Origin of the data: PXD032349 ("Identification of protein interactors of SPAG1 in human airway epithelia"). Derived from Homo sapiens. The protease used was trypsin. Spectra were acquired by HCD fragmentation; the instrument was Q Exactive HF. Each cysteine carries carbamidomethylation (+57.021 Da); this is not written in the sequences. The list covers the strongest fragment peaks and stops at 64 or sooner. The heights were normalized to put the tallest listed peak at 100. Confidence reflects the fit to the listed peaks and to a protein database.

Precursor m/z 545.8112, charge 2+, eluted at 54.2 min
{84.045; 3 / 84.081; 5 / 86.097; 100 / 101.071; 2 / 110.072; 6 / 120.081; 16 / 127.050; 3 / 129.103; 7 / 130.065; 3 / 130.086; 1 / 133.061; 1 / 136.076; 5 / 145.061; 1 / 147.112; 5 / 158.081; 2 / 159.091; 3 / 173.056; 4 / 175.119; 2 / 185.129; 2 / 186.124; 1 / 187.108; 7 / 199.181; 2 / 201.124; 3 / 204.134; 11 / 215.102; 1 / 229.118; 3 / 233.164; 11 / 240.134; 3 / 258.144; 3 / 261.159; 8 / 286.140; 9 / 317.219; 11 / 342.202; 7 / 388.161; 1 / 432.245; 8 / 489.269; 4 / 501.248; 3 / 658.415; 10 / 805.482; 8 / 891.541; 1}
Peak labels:
* 147.112 = y1 +K
* 204.134 = y2 +G
* 317.219 = y3 +L
* 432.245 = y4 +D
* 658.415 = y6 +LL
* 805.482 = y7 +F
* 173.056 = b2 +GD
* 286.140 = b3 +I
* 129.103 = y1-H2O
* 130.086 = y1-NH3
* 186.124 = y2-H2O
* 187.108 = y2-NH3
* 145.061 = a2
* 258.144 = a3
* 201.124 = internal-DI-CO
* 229.118 = internal-DI
* 233.164 = internal-IF-CO
* 261.159 = internal-IF
* 342.202 = internal-LLD
* 489.269 = internal-DIFL
* 84.081 = Imm-K-NH3
* 86.097 = Imm-L/I
* 120.081 = Imm-F
Match: GDIFLLDLGK (prob. 99%)
Precursor mass error: +0.8 ppm
Matched intensity: 84%
Bonds covered: 7 of 9
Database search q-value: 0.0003
Species: Homo sapiens
Measured neutral mass: 1089.608 Da
Residues the ladder does not order: G1-D2